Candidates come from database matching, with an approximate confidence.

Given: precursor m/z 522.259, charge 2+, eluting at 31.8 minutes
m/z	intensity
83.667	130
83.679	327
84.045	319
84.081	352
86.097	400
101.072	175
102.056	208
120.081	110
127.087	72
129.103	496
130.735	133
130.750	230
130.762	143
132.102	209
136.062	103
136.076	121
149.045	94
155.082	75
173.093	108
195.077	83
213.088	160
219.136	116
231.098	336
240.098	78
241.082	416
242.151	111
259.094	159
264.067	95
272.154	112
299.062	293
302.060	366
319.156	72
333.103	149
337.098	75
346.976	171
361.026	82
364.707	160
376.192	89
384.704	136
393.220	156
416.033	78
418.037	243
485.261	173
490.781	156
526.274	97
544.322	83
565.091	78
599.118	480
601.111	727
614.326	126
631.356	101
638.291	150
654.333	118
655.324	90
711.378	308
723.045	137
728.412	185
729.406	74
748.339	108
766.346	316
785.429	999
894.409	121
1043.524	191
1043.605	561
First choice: EEGPSRQQL, 99%
Elemental formula: C42H70N14O17 | Calculated monoisotopic mass: 1042.5043 Da | Intensity explained: 40% | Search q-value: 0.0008 | From protein: Focadhesin (FOCAD, Q5VW36) | Taxon: Homo sapiens | Order not fixed by the main ion series: R6-Q8
Peak assignments:
83.667	130	unknown
83.679	327	unknown
84.045	319	E-18 immonium
84.081	352	unknown
86.097	400	L/I immonium
101.072	175	Q immonium
102.056	208	a1
120.081	110	unknown
127.087	72	unknown
129.103	496	unknown
130.735	133	unknown
130.750	230	unknown
130.762	143	unknown
132.102	209	y1
136.062	103	unknown
136.076	121	unknown
149.045	94	unknown
155.082	75	unknown
173.093	108	unknown
195.077	83	unknown
213.088	160	unknown
219.136	116	unknown
231.098	336	a2
240.098	78	unknown
241.082	416	b2-18
242.151	111	y2-18
259.094	159	b2
264.067	95	unknown
272.154	112	unknown
299.062	293	unknown
302.060	366	unknown
319.156	72	unknown
333.103	149	unknown
337.098	75	unknown
346.976	171	unknown
361.026	82	unknown
364.707	160	y6^2
376.192	89	unknown
384.704	136	y7-17^2
393.220	156	y7^2
416.033	78	unknown
418.037	243	unknown
485.261	173	unknown
490.781	156	unknown
526.274	97	unknown
544.322	83	y4
565.091	78	unknown
599.118	480	unknown
601.111	727	unknown
614.326	126	y5-17
631.356	101	y5
638.291	150	b6-18
654.333	118	unknown
655.324	90	unknown
711.378	308	y6-17
723.045	137	unknown
728.412	185	y6
729.406	74	unknown
748.339	108	unknown
766.346	316	b7-18
785.429	999	y7
894.409	121	b8-18
1043.524	191	unknown
1043.605	561	unknown

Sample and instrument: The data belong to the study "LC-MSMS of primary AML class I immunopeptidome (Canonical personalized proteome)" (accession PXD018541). Biological source: Homo sapiens. The sample: material: xenograft tumor from NSG mouse; clinical group: acute myeloid leukemia; extract: MHC class I peptides. Digestion protocol: none (no protease). Instrument used: Q Exactive HF.